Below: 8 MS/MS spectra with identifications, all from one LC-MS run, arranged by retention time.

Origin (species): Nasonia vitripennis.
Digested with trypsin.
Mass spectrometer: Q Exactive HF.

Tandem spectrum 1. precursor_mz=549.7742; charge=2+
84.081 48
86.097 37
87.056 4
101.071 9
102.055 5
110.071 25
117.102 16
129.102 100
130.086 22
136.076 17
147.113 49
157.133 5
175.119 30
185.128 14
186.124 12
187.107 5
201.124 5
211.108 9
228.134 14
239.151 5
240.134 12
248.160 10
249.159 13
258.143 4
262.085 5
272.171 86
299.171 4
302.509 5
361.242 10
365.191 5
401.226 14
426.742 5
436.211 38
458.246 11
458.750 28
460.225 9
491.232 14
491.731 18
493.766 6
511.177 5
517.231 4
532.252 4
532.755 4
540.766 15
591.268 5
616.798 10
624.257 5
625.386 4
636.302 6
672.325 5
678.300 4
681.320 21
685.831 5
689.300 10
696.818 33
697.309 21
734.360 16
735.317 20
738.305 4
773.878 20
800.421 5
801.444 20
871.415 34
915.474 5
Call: VQHEEDLTK
ID confidence: secure, 99%
Elemental formula: C46H75N13O18; Calculated monoisotopic mass: 1097.5353 Da; Observed mass: 1097.534 Da
Ions assigned:
84.081 48 K-NH3 immonium
86.097 37 L/I immonium
87.056 4 ?
101.071 9 Q immonium
102.055 5 E immonium
110.071 25 H immonium
117.102 16 ?
129.102 100 y1-H2O
130.086 22 y1-NH3
136.076 17 ?
147.113 49 y1
157.133 5 ?
175.119 30 ?
185.128 14 ?
186.124 12 ?
187.107 5 ?
201.124 5 ?
211.108 9 b2-NH3
228.134 14 b2
239.151 5 ?
240.134 12 ?
248.160 10 y2
249.159 13 ?
258.143 4 ?
262.085 5 ?
272.171 86 ?
299.171 4 ?
302.509 5 ?
361.242 10 y3
365.191 5 b3
401.226 14 ?
426.742 5 ?
436.211 38 y7++
458.246 11 ?
458.750 28 ?
460.225 9 ?
491.232 14 y8-H2O++
491.731 18 y8-NH3++
493.766 6 ?
511.177 5 internal HEED
517.231 4 ?
532.252 4 ?
532.755 4 ?
540.766 15 p-H2O++
591.268 5 ?
616.798 10 ?
624.257 5 ?
625.386 4 ?
636.302 6 ?
672.325 5 ?
678.300 4 ?
681.320 21 ?
685.831 5 ?
689.300 10 ?
696.818 33 ?
697.309 21 ?
734.360 16 y6
735.317 20 ?
738.305 4 b6
773.878 20 ?
800.421 5 ?
801.444 20 ?
871.415 34 y7
915.474 5 ?

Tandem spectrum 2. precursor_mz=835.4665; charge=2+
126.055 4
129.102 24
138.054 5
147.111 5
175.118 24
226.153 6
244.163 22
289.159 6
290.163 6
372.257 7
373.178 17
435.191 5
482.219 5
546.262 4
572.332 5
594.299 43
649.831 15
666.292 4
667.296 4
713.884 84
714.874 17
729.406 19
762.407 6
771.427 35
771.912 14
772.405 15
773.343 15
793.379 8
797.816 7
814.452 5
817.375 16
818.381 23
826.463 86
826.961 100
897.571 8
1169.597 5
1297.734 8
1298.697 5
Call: RTDREDVIIAEKPK
ID confidence: probable, 90%
Elemental formula: C71H124N22O24; Calculated monoisotopic mass: 1668.9159 Da; Observed mass: 1668.918 Da
Ions assigned:
126.055 4 ?
129.102 24 y1-H2O
138.054 5 ?
147.111 5 y1
175.118 24 ?
226.153 6 y2-H2O
244.163 22 y2
289.159 6 ?
290.163 6 ?
372.257 7 y3
373.178 17 b3
435.191 5 ?
482.219 5 ?
546.262 4 ?
572.332 5 y5
594.299 43 ?
649.831 15 b11++
666.292 4 ?
667.296 4 ?
713.884 84 b12++
714.874 17 ?
729.406 19 ?
762.407 6 b13++
771.427 35 ?
771.912 14 ?
772.405 15 ?
773.343 15 b6
793.379 8 ?
797.816 7 ?
814.452 5 ?
817.375 16 ?
818.381 23 ?
826.463 86 p-H2O++
826.961 100 p-H2O++ M+1
897.571 8 y8
1169.597 5 ?
1297.734 8 y11
1298.697 5 ?

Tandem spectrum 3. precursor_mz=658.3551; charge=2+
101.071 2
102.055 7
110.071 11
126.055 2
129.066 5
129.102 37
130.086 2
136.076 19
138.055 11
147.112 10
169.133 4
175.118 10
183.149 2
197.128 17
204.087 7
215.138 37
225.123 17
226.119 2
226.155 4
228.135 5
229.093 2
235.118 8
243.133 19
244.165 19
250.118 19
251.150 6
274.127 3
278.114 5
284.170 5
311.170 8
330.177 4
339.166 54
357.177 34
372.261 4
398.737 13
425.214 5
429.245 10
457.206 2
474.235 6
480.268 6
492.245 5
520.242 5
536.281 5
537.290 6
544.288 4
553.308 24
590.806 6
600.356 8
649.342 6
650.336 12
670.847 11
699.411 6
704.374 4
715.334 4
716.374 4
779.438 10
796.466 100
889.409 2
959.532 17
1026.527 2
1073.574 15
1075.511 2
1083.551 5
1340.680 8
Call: ELNYPVNNKPK
ID confidence: secure, 99%
Elemental formula: C59H94N16O18; Calculated monoisotopic mass: 1314.6932 Da; Observed mass: 1314.696 Da
Ions assigned:
101.071 2 ?
102.055 7 a1
110.071 11 ?
126.055 2 ?
129.066 5 ?
129.102 37 y1-H2O
130.086 2 y1-NH3
136.076 19 Y immonium
138.055 11 ?
147.112 10 y1
169.133 4 internal PV-CO
175.118 10 ?
183.149 2 ?
197.128 17 internal PV
204.087 7 ?
215.138 37 a2
225.123 17 b2-H2O
226.119 2 ?
226.155 4 y2-H2O
228.135 5 internal LN
229.093 2 internal NN
235.118 8 ?
243.133 19 b2
244.165 19 y2
250.118 19 internal NY-CO
251.150 6 ?
274.127 3 ?
278.114 5 internal NY
284.170 5 ?
311.170 8 internal PVN
330.177 4 ?
339.166 54 b3-H2O
357.177 34 b3
372.261 4 y3
398.737 13 y7++
425.214 5 internal PVNN
429.245 10 ?
457.206 2 ?
474.235 6 internal NYPV
480.268 6 y8++
492.245 5 a4
520.242 5 b4
536.281 5 ?
537.290 6 y9++
544.288 4 ?
553.308 24 internal PVNNK
590.806 6 ?
600.356 8 ?
649.342 6 p-H2O++
650.336 12 ?
670.847 11 ?
699.411 6 y6
704.374 4 ?
715.334 4 ?
716.374 4 ?
779.438 10 y7-NH3
796.466 100 y7
889.409 2 ?
959.532 17 y8
1026.527 2 ?
1073.574 15 y9
1075.511 2 ?
1083.551 5 ?
1340.680 8 ?

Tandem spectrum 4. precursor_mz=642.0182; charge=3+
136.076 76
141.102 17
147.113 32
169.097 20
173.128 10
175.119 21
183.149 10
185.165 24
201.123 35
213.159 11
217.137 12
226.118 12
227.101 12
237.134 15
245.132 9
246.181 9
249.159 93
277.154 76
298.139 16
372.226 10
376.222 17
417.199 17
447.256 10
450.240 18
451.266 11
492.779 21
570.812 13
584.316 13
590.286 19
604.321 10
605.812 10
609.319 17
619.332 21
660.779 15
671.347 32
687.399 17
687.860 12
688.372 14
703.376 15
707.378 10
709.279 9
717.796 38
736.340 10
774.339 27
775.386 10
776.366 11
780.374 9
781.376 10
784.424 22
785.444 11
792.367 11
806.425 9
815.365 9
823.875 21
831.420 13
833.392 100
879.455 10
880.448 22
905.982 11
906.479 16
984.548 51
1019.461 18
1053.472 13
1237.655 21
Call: ISLHVHPDLQISHSNVK
ID confidence: secure, 99%
Elemental formula: C85H138N26O25; Calculated monoisotopic mass: 1923.0326 Da; Observed mass: 1923.033 Da
Ions assigned:
136.076 76 ?
141.102 17 ?
147.113 32 y1
169.097 20 ?
173.128 10 a2
175.119 21 ?
183.149 10 ?
185.165 24 ?
201.123 35 b2
213.159 11 ?
217.137 12 ?
226.118 12 ?
227.101 12 ?
237.134 15 ?
245.132 9 ?
246.181 9 y2
249.159 93 ?
277.154 76 ?
298.139 16 ?
372.226 10 ?
376.222 17 ?
417.199 17 ?
447.256 10 y4
450.240 18 b8++
451.266 11 b4
492.779 21 ?
570.812 13 b10++
584.316 13 y5
590.286 19 ?
604.321 10 y16+++
605.812 10 ?
609.319 17 ?
619.332 21 y11++
660.779 15 ?
671.347 32 y6
687.399 17 b6
687.860 12 y12++
688.372 14 ?
703.376 15 ?
707.378 10 ?
709.279 9 ?
717.796 38 ?
736.340 10 ?
774.339 27 ?
775.386 10 ?
776.366 11 ?
780.374 9 ?
781.376 10 ?
784.424 22 y7
785.444 11 ?
792.367 11 ?
806.425 9 ?
815.365 9 ?
823.875 21 ?
831.420 13 b15-NH3++
833.392 100 ?
879.455 10 ?
880.448 22 ?
905.982 11 y16++
906.479 16 y16++ M+1
984.548 51 ?
1019.461 18 ?
1053.472 13 ?
1237.655 21 y11

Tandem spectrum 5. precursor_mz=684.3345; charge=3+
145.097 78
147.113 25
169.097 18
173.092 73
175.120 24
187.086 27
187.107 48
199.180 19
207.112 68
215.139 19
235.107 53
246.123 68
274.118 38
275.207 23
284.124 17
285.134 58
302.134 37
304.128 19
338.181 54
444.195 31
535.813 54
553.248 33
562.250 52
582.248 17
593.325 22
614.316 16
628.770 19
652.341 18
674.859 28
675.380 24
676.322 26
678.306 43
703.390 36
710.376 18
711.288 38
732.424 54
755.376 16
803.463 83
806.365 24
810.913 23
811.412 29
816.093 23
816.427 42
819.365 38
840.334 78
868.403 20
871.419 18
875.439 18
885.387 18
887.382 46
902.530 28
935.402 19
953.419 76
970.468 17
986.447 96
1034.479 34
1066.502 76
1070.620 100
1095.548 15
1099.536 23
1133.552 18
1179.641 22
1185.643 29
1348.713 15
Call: TAEESNAYDPAVAGSVVDKK
ID confidence: secure, 99%
Elemental formula: C87H139N23O34; Calculated monoisotopic mass: 2049.9855 Da; Observed mass: 2049.982 Da
Ions assigned:
145.097 78 a2
147.113 25 y1
169.097 18 ?
173.092 73 b2
175.120 24 ?
187.086 27 ?
187.107 48 y3-NH3++
199.180 19 ?
207.112 68 ?
215.139 19 ?
235.107 53 ?
246.123 68 ?
274.118 38 ?
275.207 23 y2
284.124 17 b3-H2O
285.134 58 ?
302.134 37 b3
304.128 19 ?
338.181 54 ?
444.195 31 ?
535.813 54 y11++
553.248 33 ?
562.250 52 ?
582.248 17 ?
593.325 22 y12++
614.316 16 ?
628.770 19 ?
652.341 18 ?
674.859 28 y13++
675.380 24 ?
676.322 26 ?
678.306 43 ?
703.390 36 ?
710.376 18 y14++
711.288 38 ?
732.424 54 y7
755.376 16 ?
803.463 83 y8
806.365 24 ?
810.913 23 y16++
811.412 29 y16++ M+1
816.093 23 ?
816.427 42 ?
819.365 38 ?
840.334 78 ?
868.403 20 ?
871.419 18 ?
875.439 18 y17++
885.387 18 ?
887.382 46 ?
902.530 28 y9
935.402 19 ?
953.419 76 ?
970.468 17 ?
986.447 96 ?
1034.479 34 ?
1066.502 76 ?
1070.620 100 y11
1095.548 15 ?
1099.536 23 ?
1133.552 18 ?
1179.641 22 ?
1185.643 29 y12
1348.713 15 y13

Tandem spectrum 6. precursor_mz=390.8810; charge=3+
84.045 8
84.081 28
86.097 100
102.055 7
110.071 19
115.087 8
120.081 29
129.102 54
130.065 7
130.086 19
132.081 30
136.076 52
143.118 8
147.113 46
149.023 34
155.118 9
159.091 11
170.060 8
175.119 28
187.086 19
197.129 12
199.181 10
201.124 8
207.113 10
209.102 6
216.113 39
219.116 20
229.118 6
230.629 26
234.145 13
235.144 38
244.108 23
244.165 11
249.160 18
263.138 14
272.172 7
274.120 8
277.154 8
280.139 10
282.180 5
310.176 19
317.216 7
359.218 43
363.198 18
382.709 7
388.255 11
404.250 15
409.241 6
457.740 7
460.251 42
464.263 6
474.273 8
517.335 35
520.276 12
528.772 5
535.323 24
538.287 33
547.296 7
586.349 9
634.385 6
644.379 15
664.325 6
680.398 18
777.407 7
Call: DWKPLAPSTR
ID confidence: probable, 90%
Elemental formula: C53H83N15O15; Calculated monoisotopic mass: 1169.6193 Da; Observed mass: 1169.621 Da
Ions assigned:
84.045 8 ?
84.081 28 K-NH3 immonium
86.097 100 L/I immonium
102.055 7 ?
110.071 19 ?
115.087 8 ?
120.081 29 ?
129.102 54 ?
130.065 7 ?
130.086 19 ?
132.081 30 ?
136.076 52 ?
143.118 8 ?
147.113 46 ?
149.023 34 ?
155.118 9 ?
159.091 11 W immonium
170.060 8 ?
175.119 28 y1
187.086 19 ?
197.129 12 ?
199.181 10 ?
201.124 8 ?
207.113 10 ?
209.102 6 ?
216.113 39 ?
219.116 20 ?
229.118 6 ?
230.629 26 y4++
234.145 13 ?
235.144 38 ?
244.108 23 ?
244.165 11 ?
249.160 18 ?
263.138 14 ?
272.172 7 ?
274.120 8 a2
277.154 8 ?
280.139 10 ?
282.180 5 internal PLA
310.176 19 ?
317.216 7 ?
359.218 43 ?
363.198 18 y3
382.709 7 ?
388.255 11 ?
404.250 15 ?
409.241 6 ?
457.740 7 ?
460.251 42 y4
464.263 6 ?
474.273 8 ?
517.335 35 ?
520.276 12 ?
528.772 5 ?
535.323 24 ?
538.287 33 ?
547.296 7 ?
586.349 9 ?
634.385 6 ?
644.379 15 ?
664.325 6 ?
680.398 18 ?
777.407 7 ?

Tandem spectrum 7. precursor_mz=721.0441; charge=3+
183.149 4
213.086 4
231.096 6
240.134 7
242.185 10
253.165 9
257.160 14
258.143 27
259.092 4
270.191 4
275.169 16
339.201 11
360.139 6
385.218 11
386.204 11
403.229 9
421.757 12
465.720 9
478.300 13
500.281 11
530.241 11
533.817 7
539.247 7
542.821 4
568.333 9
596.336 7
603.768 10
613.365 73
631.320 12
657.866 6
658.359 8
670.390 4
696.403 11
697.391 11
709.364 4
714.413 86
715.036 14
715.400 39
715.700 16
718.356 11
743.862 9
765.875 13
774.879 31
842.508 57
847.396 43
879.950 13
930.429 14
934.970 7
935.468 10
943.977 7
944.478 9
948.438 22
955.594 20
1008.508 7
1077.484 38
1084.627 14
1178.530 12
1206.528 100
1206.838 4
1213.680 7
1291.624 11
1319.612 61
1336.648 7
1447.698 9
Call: IRTEMSETEEIKTPLQQK
ID confidence: secure, 99%
Elemental formula: C91H157N25O33S; Calculated monoisotopic mass: 2160.1096 Da; Observed mass: 2160.110 Da
Ions assigned:
183.149 4 ?
213.086 4 internal TE-H2O
231.096 6 internal TE
240.134 7 ?
242.185 10 internal IK
253.165 9 b2-NH3
257.160 14 y2-H2O
258.143 27 y2-NH3
259.092 4 internal EE
270.191 4 b2
275.169 16 y2
339.201 11 internal PLQ
360.139 6 internal ETE
385.218 11 y3-H2O
386.204 11 y3-NH3
403.229 9 y3
421.757 12 y7++
465.720 9 b8-H2O++
478.300 13 y8++
500.281 11 b4
530.241 11 b9-H2O++
533.817 7 y9-H2O++
539.247 7 b9++
542.821 4 y9++
568.333 9 ?
596.336 7 y5-NH3
603.768 10 b10++
613.365 73 y5
631.320 12 b5
657.866 6 y11++
658.359 8 ?
670.390 4 ?
696.403 11 y6-H2O
697.391 11 y6-NH3
709.364 4 ?
714.413 86 y6
715.036 14 p-H2O+++
715.400 39 ?
715.700 16 ?
718.356 11 b6
743.862 9 ?
765.875 13 b13-H2O++
774.879 31 b13++
842.508 57 y7
847.396 43 b7
879.950 13 b15++
930.429 14 b8-H2O
934.970 7 b16-H2O++
935.468 10 b16-NH3++
943.977 7 b16++
944.478 9 b16++ M+1
948.438 22 b8
955.594 20 y8
1008.508 7 ?
1077.484 38 b9
1084.627 14 y9
1178.530 12 a10
1206.528 100 b10
1206.838 4 ?
1213.680 7 y10
1291.624 11 a11
1319.612 61 b11
1336.648 7 ?
1447.698 9 b12

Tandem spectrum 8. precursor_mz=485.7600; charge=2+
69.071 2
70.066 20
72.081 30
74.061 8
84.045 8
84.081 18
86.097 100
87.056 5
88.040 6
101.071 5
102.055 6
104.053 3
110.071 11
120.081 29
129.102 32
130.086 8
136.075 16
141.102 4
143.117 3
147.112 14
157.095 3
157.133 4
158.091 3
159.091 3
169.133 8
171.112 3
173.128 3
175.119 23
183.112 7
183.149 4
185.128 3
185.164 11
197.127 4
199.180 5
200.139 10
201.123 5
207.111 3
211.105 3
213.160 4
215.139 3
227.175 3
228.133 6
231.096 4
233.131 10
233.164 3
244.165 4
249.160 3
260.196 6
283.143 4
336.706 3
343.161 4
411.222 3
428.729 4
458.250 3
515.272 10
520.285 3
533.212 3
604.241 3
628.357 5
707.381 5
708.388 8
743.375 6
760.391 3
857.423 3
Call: INDLGPWR
ID confidence: secure, 99%
Elemental formula: C44H67N13O12; Calculated monoisotopic mass: 969.5032 Da; Observed mass: 969.505 Da
Ions assigned:
69.071 2 ?
70.066 20 P immonium
72.081 30 ?
74.061 8 ?
84.045 8 ?
84.081 18 ?
86.097 100 L/I immonium
87.056 5 N immonium
88.040 6 D immonium
101.071 5 ?
102.055 6 ?
104.053 3 ?
110.071 11 ?
120.081 29 ?
129.102 32 ?
130.086 8 ?
136.075 16 ?
141.102 4 ?
143.117 3 ?
147.112 14 ?
157.095 3 ?
157.133 4 ?
158.091 3 y1-NH3
159.091 3 W immonium
169.133 8 ?
171.112 3 ?
173.128 3 ?
175.119 23 y1
183.112 7 ?
183.149 4 ?
185.128 3 ?
185.164 11 ?
197.127 4 ?
199.180 5 ?
200.139 10 a2
201.123 5 ?
207.111 3 ?
211.105 3 b2-NH3
213.160 4 ?
215.139 3 ?
227.175 3 ?
228.133 6 b2
231.096 4 ?
233.131 10 ?
233.164 3 ?
244.165 4 ?
249.160 3 ?
260.196 6 ?
283.143 4 ?
336.706 3 ?
343.161 4 b3
411.222 3 ?
428.729 4 ?
458.250 3 y3
515.272 10 y4
520.285 3 ?
533.212 3 ?
604.241 3 ?
628.357 5 y5
707.381 5 ?
708.388 8 ?
743.375 6 y6
760.391 3 ?
857.423 3 y7